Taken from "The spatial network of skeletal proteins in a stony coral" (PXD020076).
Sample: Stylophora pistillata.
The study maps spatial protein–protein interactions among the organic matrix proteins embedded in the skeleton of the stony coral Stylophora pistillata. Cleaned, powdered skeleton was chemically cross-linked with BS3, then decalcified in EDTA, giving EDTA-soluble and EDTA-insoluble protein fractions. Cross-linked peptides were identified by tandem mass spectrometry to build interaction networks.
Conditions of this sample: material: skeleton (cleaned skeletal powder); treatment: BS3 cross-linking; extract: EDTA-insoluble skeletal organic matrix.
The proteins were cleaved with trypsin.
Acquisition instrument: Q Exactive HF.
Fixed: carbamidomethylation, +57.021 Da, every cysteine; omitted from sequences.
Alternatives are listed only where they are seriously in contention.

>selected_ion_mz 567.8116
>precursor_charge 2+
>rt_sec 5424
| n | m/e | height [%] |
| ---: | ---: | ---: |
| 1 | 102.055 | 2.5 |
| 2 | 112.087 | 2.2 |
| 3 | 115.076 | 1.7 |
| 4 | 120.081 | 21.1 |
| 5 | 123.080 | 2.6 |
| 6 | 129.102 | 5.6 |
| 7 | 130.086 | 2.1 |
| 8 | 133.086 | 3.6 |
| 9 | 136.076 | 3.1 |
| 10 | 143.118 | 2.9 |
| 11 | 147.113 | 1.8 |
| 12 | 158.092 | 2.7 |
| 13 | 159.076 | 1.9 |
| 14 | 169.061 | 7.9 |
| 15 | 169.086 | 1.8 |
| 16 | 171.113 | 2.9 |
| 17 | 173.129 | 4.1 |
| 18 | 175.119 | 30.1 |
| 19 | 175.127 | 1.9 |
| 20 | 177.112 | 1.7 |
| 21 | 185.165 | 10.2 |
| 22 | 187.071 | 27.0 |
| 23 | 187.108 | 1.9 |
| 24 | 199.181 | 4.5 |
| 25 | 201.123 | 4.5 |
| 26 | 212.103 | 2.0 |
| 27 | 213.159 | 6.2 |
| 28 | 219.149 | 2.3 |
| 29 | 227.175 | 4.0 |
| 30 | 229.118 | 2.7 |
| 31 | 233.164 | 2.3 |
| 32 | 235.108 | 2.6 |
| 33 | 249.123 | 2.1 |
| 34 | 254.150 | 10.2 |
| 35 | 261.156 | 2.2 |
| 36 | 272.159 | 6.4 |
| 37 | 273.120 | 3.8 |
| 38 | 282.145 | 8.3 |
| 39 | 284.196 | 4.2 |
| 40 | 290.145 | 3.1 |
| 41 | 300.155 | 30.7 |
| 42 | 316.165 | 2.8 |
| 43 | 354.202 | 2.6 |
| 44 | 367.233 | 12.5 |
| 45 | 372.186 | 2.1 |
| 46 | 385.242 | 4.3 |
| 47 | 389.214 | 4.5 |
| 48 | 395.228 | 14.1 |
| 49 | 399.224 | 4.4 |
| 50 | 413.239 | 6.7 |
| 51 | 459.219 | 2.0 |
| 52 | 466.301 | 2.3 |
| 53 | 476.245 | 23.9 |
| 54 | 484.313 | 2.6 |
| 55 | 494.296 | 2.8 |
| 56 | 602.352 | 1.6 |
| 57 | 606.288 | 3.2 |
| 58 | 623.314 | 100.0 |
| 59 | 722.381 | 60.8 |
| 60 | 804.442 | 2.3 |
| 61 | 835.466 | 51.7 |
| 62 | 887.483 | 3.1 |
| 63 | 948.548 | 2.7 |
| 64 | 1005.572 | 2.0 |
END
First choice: EGILVFSVN(deam)R
Match probability: 99%
Modifications: deamidation on N9
Molecular formula: C51H83N13O16
Theoretical neutral mass: 1133.6081 Da
Precursor error: +0.5 ppm
Observed mass: 1133.609 Da
Order not shown by the fragments: none
Ions assigned: 175.119 [y1], 290.145 [y2], 389.214 [y3], 476.245 [y4], 623.314 [y5], 722.381 [y6], 835.466 [y7], 948.548 [y8], 1005.572 [y9], 187.071 [b2], 300.155 [b3], 413.239 [b4], 158.092 [y1-17], 273.120 [y2-17], 372.186 [y3-17], 459.219 [y4-17], 606.288 [y5-17], 169.061 [b2-18], 282.145 [b3-18], 395.228 [b4-18], 494.296 [b5-18], 102.055 [a1], 159.076 [a2], 272.159 [a3], 385.242 [a4], 143.118 [int. GI-28], 171.113 [int. GI], 185.165 [int. LV-28], 187.108 [int. SV], 199.181 [int. IL-28], 213.159 [int. LV], 227.175 [int. IL], 235.108 [int. FS], 284.196 [int. GIL], 112.087 [imm. R-17], 120.081 [imm. F]